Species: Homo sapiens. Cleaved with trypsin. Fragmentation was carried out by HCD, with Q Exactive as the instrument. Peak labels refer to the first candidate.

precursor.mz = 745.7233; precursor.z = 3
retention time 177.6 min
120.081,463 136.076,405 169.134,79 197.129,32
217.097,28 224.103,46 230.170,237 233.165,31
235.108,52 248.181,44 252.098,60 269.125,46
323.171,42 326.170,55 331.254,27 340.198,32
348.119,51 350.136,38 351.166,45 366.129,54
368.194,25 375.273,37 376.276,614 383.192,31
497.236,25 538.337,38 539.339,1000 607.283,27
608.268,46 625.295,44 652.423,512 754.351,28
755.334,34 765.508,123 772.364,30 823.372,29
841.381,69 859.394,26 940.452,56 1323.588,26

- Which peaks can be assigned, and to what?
  376.28 → y1 +K[TMT6plex]
539.34 → y2 +Y
652.42 → y3 +L
765.51 → y4 +L
269.13 → b3 +NGP
368.19 → b4 +V
497.24 → b5 +E
625.30 → b7 +GA
772.36 → b8 +F
859.39 → b9 +S
1323.59 → b13
252.10 → b3-NH3
351.17 → b4-NH3
607.28 → b7-H2O
608.27 → b7-NH3
754.35 → b8-H2O
755.33 → b8-NH3
841.38 → b9-H2O
940.45 → b10-H2O
340.20 → a4
169.13 → internal-PV-CO
197.13 → internal-PV
217.10 → internal-FS-H2O
235.11 → internal-FS
326.17 → internal-PVE
348.12 → internal-YSD-H2O
350.14 → internal-SDF
366.13 → internal-YSD
383.19 → internal-GPVE
120.08 → imm F
136.08 → imm Y
230.17 → intact tag

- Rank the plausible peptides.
  NGPVEGAFSVYSDFLLYK[TMT6plex] (confidence 99%)

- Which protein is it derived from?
  Cathepsin B (CTSB, P07858), residues 246 to 263.

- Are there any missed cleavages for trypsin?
  Missed sites: 0.

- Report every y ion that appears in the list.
  y1, y2, y3 and y4.